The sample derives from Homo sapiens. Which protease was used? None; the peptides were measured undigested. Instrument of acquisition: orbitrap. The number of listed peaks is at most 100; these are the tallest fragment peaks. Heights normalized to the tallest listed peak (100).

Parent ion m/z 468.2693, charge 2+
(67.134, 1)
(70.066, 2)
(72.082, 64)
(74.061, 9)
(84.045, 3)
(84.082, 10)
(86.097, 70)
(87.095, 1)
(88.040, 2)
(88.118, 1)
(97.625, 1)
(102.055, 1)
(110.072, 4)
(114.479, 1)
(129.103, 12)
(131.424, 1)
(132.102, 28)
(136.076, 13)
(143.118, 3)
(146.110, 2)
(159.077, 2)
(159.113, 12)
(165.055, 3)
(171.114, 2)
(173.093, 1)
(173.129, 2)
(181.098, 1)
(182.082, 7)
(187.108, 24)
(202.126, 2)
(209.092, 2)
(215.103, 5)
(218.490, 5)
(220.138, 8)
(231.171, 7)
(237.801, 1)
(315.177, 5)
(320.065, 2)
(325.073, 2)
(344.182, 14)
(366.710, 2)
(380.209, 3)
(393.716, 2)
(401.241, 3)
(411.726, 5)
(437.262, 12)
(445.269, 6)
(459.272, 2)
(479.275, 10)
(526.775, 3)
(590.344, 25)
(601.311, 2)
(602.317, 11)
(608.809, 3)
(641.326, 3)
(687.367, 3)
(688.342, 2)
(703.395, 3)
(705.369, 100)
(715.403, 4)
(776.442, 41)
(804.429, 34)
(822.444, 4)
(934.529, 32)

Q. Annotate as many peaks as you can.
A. 132.102 y1 +L | 231.171 y2 +V | 159.077 b2 +TG | 315.177 b3 +R | 590.344 b5 +FK | 705.369 b6 +D | 804.429 b7 +V | 687.367 b6-H2O | 688.342 b6-NH3 | 344.182 b6-H2O 2+ | 393.716 b7-H2O 2+ | 74.061 a1 | 776.442 a7 | 459.272 precursor-H2O 2+ | 187.108 internal DV-CO | 215.103 internal DV | 72.082 immonium V | 84.082 immonium K-NH3 | 86.097 immonium L/I | 88.040 immonium D

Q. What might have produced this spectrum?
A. {"TGRFKDVL": "98%"}